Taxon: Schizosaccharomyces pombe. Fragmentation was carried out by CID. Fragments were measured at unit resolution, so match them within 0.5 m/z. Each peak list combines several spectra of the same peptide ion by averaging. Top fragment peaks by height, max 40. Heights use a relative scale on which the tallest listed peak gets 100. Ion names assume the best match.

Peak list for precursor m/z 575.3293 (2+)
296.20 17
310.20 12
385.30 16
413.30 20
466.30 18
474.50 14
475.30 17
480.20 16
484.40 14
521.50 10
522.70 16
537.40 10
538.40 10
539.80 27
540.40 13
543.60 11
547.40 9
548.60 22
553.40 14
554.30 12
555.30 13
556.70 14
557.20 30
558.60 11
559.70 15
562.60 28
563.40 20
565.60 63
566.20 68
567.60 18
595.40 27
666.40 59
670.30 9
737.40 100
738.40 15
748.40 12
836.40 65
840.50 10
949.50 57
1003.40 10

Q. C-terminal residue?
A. Lysine (K)

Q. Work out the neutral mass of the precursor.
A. 1148.644 Da, i.e. (m/z − 1.00728) × 2.

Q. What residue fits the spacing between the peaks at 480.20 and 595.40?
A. The gap is 115.20, which matches aspartate (D), residue mass 115.03.

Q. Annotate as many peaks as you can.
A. 296.20: b(3)-H2O+ | 310.20: y(2)+ | 385.30: a(4)+ | 413.30: b(4)+ | 466.30: b(5)-H2O+ or y(9)-H2O++ | 475.30: y(9)++ | 480.20: y(4)+ | 484.40: b(5)+ | 537.40: b(6)-H2O+ | 555.30: b(6)+ | 566.20: prec-H2O++ | 595.40: y(5)+ | 666.40: y(6)+ | 670.30: b(7)+ | 737.40: y(7)+ | 738.40: y(7)+ isotope | 836.40: y(8)+ | 840.50: b(9)+ | 949.50: y(9)+ | 1003.40: b(10)+

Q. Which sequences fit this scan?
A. VTIVAADGLYK (prob. 99%)

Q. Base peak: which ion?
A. At m/z 737.40: y(7)+, corresponding to the last 7 residues (AADGLYK), charge 1+.

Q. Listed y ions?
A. y2, y4, y5, y6, y7, y8 and y9.

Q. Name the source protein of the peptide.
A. E3 ubiquitin-protein ligase pub1 (pub1, Q92462), residues 12 to 22.

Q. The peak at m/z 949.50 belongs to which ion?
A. Peak m/z 949.50 -> y(9)+: the last 9 residues (IVAADGLYK), charge 1+.